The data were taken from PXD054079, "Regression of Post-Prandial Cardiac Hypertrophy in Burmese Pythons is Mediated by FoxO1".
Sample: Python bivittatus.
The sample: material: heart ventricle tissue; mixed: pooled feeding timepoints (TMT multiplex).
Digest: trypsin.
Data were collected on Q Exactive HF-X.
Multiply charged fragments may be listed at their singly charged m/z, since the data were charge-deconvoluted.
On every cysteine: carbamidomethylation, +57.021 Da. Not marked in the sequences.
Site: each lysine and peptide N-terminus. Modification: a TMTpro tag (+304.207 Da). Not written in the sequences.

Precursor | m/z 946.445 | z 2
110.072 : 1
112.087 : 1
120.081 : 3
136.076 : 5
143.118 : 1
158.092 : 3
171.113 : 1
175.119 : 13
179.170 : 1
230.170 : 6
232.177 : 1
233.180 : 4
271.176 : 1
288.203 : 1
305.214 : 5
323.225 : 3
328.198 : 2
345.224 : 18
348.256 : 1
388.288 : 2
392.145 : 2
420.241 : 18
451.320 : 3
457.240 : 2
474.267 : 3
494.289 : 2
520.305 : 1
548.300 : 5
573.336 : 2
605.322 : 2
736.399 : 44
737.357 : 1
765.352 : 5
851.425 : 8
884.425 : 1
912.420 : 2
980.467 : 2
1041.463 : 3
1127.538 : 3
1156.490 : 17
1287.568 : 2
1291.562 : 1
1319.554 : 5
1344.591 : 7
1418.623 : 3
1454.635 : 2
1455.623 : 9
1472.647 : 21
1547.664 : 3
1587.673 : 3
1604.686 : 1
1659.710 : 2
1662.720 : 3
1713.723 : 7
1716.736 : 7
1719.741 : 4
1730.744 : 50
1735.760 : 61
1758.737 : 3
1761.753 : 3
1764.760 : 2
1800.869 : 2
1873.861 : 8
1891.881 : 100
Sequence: DQGCFEDYVEGLR
Match confidence: very strong, 99%
Mods: only the fixed ones
Molecular formula: C75[13C]7H123N19[15N]2O28S
Matched intensity: 65%
Bond coverage: 12 of 12
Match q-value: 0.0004
Residues whose order the peaks leave open: none
Fragment ions: 112.087 [immonium R-NH3]; 120.081 [immonium F]; 136.076 [immonium Y]; 143.118 [int GL-CO]; 158.092 [y1-NH3]; 171.113 [int GL]; 175.119 [y1]; 271.176 [y2-NH3]; 288.203 [y2]; 305.214 [tag ion]; 328.198 [y3-NH3]; 345.224 [y3]; 392.145 [int FED]; 420.241 [b1]; 457.240 [y4-NH3]; 474.267 [y4]; 520.305 [a2]; 548.300 [b2]; 573.336 [y5]; 605.322 [b3]; 736.399 [y6]; 737.357 [a4]; 765.352 [b4]; 851.425 [y7]; 884.425 [a5]; 912.420 [b5]; 980.467 [y8]; 1041.463 [b6]; 1127.538 [y9]; 1156.490 [b7]; 1287.568 [y10]; 1291.562 [a8]; 1319.554 [b8]; 1344.591 [y11]; 1418.623 [b9]; 1454.635 [y12-H2O]; 1455.623 [y12-NH3]; 1472.647 [y12]; 1547.664 [b10]; 1587.673 [b11-NH3]; 1604.686 [b11]; 1891.881 [p]